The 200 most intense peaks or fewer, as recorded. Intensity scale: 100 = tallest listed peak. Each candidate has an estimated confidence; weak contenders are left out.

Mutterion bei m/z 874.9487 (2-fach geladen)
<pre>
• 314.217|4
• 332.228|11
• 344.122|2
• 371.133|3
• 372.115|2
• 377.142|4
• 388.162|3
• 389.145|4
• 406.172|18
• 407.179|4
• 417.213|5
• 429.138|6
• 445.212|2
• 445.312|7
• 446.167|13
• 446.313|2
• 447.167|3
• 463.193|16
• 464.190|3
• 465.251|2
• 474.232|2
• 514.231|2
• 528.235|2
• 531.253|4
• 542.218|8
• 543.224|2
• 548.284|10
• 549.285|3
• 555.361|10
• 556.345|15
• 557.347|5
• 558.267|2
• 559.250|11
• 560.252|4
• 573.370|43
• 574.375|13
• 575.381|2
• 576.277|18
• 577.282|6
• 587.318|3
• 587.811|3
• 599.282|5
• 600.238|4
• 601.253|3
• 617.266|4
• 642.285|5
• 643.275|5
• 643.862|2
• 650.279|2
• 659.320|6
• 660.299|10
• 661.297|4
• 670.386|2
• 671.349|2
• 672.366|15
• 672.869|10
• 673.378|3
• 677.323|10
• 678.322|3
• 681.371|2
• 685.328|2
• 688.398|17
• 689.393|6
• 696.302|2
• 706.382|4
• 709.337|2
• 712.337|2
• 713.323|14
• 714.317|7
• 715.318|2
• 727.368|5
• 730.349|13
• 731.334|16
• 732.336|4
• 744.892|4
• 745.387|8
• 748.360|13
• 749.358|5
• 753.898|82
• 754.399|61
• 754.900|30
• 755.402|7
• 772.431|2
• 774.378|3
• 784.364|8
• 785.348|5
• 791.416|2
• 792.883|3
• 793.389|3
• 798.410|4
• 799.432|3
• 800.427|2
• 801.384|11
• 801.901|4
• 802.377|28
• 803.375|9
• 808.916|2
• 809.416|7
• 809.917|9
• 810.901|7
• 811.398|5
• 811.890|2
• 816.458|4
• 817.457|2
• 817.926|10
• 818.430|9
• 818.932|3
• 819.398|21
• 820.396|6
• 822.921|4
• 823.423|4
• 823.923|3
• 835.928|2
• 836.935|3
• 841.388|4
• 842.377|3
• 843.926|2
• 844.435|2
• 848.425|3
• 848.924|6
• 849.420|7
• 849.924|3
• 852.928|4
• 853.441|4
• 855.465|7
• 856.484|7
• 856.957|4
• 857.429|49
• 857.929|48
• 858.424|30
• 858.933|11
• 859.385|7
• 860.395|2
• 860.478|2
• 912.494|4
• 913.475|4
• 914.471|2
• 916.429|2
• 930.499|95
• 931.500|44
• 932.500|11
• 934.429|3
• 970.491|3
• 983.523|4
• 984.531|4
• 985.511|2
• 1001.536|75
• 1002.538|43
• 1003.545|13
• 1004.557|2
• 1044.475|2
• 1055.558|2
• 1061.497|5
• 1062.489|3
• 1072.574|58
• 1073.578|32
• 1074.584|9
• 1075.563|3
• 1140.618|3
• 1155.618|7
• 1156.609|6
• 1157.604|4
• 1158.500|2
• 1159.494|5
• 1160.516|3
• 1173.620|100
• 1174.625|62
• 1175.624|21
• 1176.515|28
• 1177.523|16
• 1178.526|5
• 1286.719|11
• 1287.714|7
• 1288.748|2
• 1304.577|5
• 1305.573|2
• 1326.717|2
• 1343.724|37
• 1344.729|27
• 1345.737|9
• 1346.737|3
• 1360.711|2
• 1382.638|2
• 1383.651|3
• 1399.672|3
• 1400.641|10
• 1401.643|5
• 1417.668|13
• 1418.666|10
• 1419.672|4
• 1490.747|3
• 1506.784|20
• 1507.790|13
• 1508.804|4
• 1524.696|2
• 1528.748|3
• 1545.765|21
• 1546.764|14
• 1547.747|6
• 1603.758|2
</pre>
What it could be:
#1 NQYGITAAGGQDQLKGK (0.99)
Modifications: none
Formula: C74H121N23O26
Precursor mass error: -1.4 ppm
Intensity explained: 74%
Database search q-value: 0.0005
Neutral mass: 1747.883 Da
Residues the ladder does not order: none
What each peak is: y3-H2O = 314.217, y3 = 332.228, b3-H2O = 388.162, b3-NH3 = 389.145, b3 = 406.172, b3 M+1 = 407.179, y4 = 445.312, b4-NH3 = 446.167, y4 M+1 = 446.313, b4-NH3 M+1 = 447.167, b4 = 463.193, a5 = 548.284, a5 M+1 = 549.285, y5-NH3 = 556.345, y5-NH3 M+1 = 557.347, b5-H2O = 558.267, b5-NH3 = 559.250, b5-NH3 M+1 = 560.252, y5 = 573.370, y5 M+1 = 574.375, y5 M+2 = 575.381, b5 = 576.277, b5 M+1 = 577.282, y12++ = 587.318, b6-H2O = 659.320, b6-NH3 = 660.299, b6-NH3 M+1 = 661.297, y6-H2O = 670.386, y14++ = 672.366, y14++ M+1 = 672.869, b6 = 677.323, b6 M+1 = 678.322, y6 = 688.398, b7-H2O = 730.349, b7-NH3 = 731.334, b7-NH3 M+1 = 732.336, y15-H2O++ = 744.892, y15-NH3++ = 745.387, b7 = 748.360, b7 M+1 = 749.358, y15++ = 753.898, y15++ M+1 = 754.399, y15++ M+2 = 754.900, y15++ M+3 = 755.402, b16-H2O++ = 792.883, b16-H2O++ M+1 = 793.389, y7-NH3 = 799.432, b8-H2O = 801.384, b16++ = 801.901, b8-NH3 = 802.377, b8-NH3 M+1 = 803.375, y16-H2O++ = 808.916, y16-NH3++ = 809.416, y16-NH3++ M+1 = 809.917, y7 = 816.458, y7 M+1 = 817.457, y16++ = 817.926, y16++ M+1 = 818.430, y16++ M+2 = 818.932, b8 = 819.398, b8 M+1 = 820.396, y8-H2O = 855.465, b9-NH3 = 859.385, b9-NH3 M+1 = 860.395, y9-H2O = 912.494, y9-NH3 = 913.475, y9-NH3 M+1 = 914.471, y9 = 930.499, y9 M+1 = 931.500, y9 M+2 = 932.500, y10-H2O = 983.523, y10-H2O M+1 = 984.531, y10 = 1001.536, y10 M+1 = 1002.538, y10 M+2 = 1003.545, y10 M+3 = 1004.557, b11-NH3 = 1044.475, b11 = 1061.497, y11 = 1072.574, y11 M+1 = 1073.578, y11 M+2 = 1074.584, y12-H2O = 1155.618, b12-NH3 = 1159.494, y12 = 1173.620, y12 M+1 = 1174.625, y12 M+2 = 1175.624, b13 = 1304.577, b13 M+1 = 1305.573, y14 = 1343.724, y14 M+1 = 1344.729, y14 M+2 = 1345.737, y14 M+3 = 1346.737, b14-NH3 = 1400.641, b14-NH3 M+1 = 1401.643, b14 = 1417.668, b14 M+1 = 1418.666, b14 M+2 = 1419.672, y15 = 1506.784, y15 M+1 = 1507.790, y15 M+2 = 1508.804, b15-NH3 = 1528.748, b15 = 1545.765, b15 M+1 = 1546.764

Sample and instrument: Conditions of this sample: organism: acid mine drainage microbial community; material: biofilm; time: time point 0; setting: laboratory bioreactor, 40 °C, aerobic. Proteolytic enzyme: trypsin. Instrument: LTQ Orbitrap Velos (fragmentation by CID).